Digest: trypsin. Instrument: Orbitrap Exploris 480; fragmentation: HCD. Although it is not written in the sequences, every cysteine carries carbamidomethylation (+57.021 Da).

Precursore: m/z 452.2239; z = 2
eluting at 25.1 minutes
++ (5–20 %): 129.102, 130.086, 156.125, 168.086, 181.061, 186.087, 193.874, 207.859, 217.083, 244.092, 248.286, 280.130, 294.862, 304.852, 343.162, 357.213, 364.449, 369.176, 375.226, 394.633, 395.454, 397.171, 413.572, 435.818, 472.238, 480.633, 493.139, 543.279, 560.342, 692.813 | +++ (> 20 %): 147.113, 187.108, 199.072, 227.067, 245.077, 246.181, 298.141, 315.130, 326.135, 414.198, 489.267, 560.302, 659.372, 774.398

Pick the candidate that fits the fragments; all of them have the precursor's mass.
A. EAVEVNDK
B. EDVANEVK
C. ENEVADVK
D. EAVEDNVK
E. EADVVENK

Chosen: B (EDVANEVK). Compare the matched b and y ions: 2 for A, 8 for B, 4 for C, 3 for D and 3 for E.

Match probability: 0.99
Peaks accounted for: y1 147.11; y2 246.18; y3 375.23; y4 489.27; y5 560.30; y6 659.37; y7 774.40; b2 245.08; y1-H2O 129.10; y1-NH3 130.09; y3-H2O 357.21; y4-NH3 472.24; y5-NH3 543.28; b2-H2O 227.07; b3-H2O 326.14; b4-H2O 397.17; a2 217.08; internal AN 186.09; internal NE 244.09; internal ANE 315.13; internal NEV 343.16; internal VANE 414.20